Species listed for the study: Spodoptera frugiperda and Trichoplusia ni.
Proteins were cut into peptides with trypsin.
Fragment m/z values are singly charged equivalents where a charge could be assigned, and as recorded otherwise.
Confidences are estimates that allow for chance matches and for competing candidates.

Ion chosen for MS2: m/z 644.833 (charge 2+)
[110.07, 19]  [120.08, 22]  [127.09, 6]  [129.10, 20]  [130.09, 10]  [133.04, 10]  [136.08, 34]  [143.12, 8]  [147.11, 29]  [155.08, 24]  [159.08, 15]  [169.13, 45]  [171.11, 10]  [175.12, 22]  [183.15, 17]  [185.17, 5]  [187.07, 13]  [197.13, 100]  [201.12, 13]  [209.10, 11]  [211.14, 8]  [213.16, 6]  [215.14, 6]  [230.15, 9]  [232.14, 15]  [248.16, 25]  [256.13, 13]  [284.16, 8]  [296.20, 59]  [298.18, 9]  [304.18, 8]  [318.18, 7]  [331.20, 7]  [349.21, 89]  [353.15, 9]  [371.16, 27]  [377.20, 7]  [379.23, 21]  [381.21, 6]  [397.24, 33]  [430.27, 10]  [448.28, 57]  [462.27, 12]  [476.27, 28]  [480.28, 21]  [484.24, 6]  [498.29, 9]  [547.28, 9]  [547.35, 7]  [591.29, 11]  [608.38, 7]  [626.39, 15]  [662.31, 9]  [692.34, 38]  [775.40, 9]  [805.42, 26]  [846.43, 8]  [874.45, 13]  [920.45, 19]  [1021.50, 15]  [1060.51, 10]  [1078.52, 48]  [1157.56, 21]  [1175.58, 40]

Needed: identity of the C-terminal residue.
R, that is, arginine.

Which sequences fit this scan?
LPGTDITDVAMR
Confidence in the match: 99%

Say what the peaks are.
y1 at 175.12; a2 at 183.15; b2 at 211.14; int. PGT at 256.13; int. PGTD at 371.16; y3 at 377.20; y4 at 476.27; b5 at 484.24; y5 at 591.29; y6 at 692.34; y7 at 805.42; y8 at 920.45; y9 at 1021.50; y10-18 at 1060.51; y10 at 1078.52; y11-18 at 1157.56; y11 at 1175.58